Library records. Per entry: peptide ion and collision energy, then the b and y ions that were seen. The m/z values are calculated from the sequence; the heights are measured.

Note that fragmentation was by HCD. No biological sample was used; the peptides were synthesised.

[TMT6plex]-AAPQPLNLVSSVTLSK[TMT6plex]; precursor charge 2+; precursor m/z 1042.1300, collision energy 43
301.207 100 b1; 372.244 86 b2; 376.276 32 y1; 463.308 32 y2; 469.297 11 b3; 576.392 16 y3
597.356 55 b4; 677.440 23 y4; 776.508 4 y5; 807.493 5 b6; 863.540 9 y6; 921.536 13 b7
950.572 21 y7; 1034.620 7 b8; 1049.640 10 y8; 1162.724 4 y9; 1276.767 2 y10; 1486.904 3 y12

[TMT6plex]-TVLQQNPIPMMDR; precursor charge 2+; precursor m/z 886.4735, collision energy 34
175.119 90 y1; 331.218 69 b1; 421.186 4 y3; 430.286 83 b2; 543.370 61 b3; 552.227 4 y4
649.280 100 y5; 671.429 56 b4; 799.488 47 b5; 859.416 63 y7; 913.530 82 b6; 973.459 29 y8
1010.583 19 b7; 1101.518 26 y9; 1123.667 50 b8; 1229.577 38 y10; 1342.661 51 y11; 1441.729 24 y12
1597.828 11 b12

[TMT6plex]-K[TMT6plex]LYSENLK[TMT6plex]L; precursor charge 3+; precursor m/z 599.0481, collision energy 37
132.102 1 y1; 294.218 37 b1(2+); 350.760 45 b2(2+); 432.291 55 b3(2+); 475.807 28 b4(2+); 489.360 49 y2
540.329 51 b5(2+); 587.428 15 b1; 597.350 100 b6(2+); 602.444 22 y3; 653.892 34 b7(2+); 700.512 6 b2
716.487 30 y4; 845.529 14 y5; 863.576 7 b3; 932.561 31 y6; 950.608 4 b4; 1079.650 9 b5
1095.625 16 y7; 1193.693 11 b6; 1208.709 11 y8; 1306.777 7 b7

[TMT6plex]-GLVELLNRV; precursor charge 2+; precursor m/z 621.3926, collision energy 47
274.187 7 y2; 287.192 29 b1; 388.230 5 y3; 400.276 46 b2; 499.344 42 b3; 501.314 3 y4
562.853 1 b8(2+); 614.398 9 y5; 628.387 100 b4; 741.471 29 b5; 743.441 8 y6; 842.509 3 y7
854.555 4 b6; 955.594 1 y8

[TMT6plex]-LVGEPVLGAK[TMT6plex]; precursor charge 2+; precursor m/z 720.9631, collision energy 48
343.254 100 b1; 376.276 33 y1; 442.323 34 b2; 447.313 14 y2; 499.344 31 b3; 504.334 31 y3
617.418 20 y4; 628.387 30 b4; 716.487 3 y5; 725.440 9 b5; 813.540 13 y6; 824.508 5 b6
937.592 1 b7; 994.613 1 b8; 999.604 2 y8

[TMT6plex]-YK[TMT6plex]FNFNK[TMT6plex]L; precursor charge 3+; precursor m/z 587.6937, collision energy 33
375.749 42 b2(2+); 393.234 26 b1; 449.284 42 b3(2+); 489.360 32 y2; 506.305 100 b4(2+); 579.839 47 b5(2+)
603.403 53 y3; 636.861 26 b6(2+); 684.924 47 y7(2+); 750.471 37 y4; 864.514 26 y5; 1011.603 16 b4

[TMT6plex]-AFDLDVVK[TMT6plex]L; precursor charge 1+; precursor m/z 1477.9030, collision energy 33
301.207 8 b1; 448.276 6 b2; 489.360 58 y2; 563.303 45 b3; 588.428 44 y3; 676.387 16 b4
687.497 56 y4; 791.414 100 b5; 802.524 13 y5; 890.482 64 b6; 915.608 34 y6; 989.551 62 b7
1030.635 9 y7; 1177.703 12 y8; 1346.808 52 b8

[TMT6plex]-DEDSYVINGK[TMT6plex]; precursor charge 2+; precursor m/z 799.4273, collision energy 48
345.197 53 b1; 376.276 15 y1; 433.297 24 y2; 474.240 23 b2; 547.340 22 y3; 589.267 100 b3
660.424 10 y4; 676.299 59 b4; 759.493 3 y5; 839.362 40 b5; 938.430 14 b6; 1009.588 1 y7
1051.515 2 b7

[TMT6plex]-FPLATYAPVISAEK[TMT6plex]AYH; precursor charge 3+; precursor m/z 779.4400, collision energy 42
156.077 81 y1; 319.140 15 y2; 374.221 2 y4(2+); 377.239 92 b1; 390.177 4 y3; 474.291 12 b2
517.777 4 y7(2+); 574.319 2 y8(2+); 587.375 46 b3; 658.413 78 b4; 747.435 13 y4; 759.460 100 b5
876.478 11 y5; 922.524 32 b6; 947.515 8 y6; 993.561 46 b7; 1034.547 25 y7; 1147.631 10 y8
1189.682 6 b9; 1246.699 3 y9; 1343.752 8 y10

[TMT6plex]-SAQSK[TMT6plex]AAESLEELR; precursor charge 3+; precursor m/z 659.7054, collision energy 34
175.119 22 y1; 288.203 51 y2; 317.202 6 b1; 388.239 3 b2; 417.246 8 y3; 480.798 9 b5(2+)
516.316 11 b6(2+); 546.288 1 y4; 551.835 8 b7(2+); 603.330 2 b4; 616.356 19 b8(2+); 659.372 100 y5
687.893 2 y10(2+); 716.414 10 b10(2+); 731.409 3 y11(2+); 746.404 6 y6; 780.935 23 b11(2+); 795.438 3 y12(2+)
830.957 5 y13(2+); 845.457 37 b12(2+); 901.999 8 b13(2+); 946.484 2 y8; 1017.521 3 y9

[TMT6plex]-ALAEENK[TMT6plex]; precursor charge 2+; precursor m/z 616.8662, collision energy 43
301.207 100 b1; 376.276 19 y1; 414.291 66 b2; 485.328 17 b3; 490.319 19 y2; 614.371 41 b4
619.361 24 y3; 743.414 19 b5; 748.404 15 y4; 819.441 18 y5; 932.525 20 y6